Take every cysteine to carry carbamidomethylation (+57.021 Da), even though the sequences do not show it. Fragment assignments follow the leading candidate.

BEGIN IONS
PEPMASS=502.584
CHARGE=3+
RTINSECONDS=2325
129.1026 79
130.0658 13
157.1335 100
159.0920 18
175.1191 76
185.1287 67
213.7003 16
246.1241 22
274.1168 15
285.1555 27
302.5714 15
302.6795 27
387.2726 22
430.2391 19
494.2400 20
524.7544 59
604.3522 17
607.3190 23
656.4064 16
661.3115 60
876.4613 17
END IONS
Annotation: 175.12 (y1 +R), 604.35 (y5), 302.68 (y5^2), 524.75 (y9^2), 661.31 (y11^2 +SW), 185.13 (b2 +LA), 157.13 (a2), 246.12 (int(SW-CO)), 274.12 (int(SW)), 430.24 (int(TATR)), 159.09 (imm(W))
Candidate: LASWAEEDTATRR
Chance of being right: 90%
Share of listed intensity explained: 66%
Backbone bonds with an ion: 4 of 12
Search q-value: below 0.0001
Protein match: Acetolactate synthase I/II/III large subunit (ilvB, A0A4Y4B804)
Measured neutral mass: 1504.730 Da

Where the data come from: Material from Microbacterium sp. was analysed. Cleavage enzyme: trypsin. The instrument used was Q Exactive HF.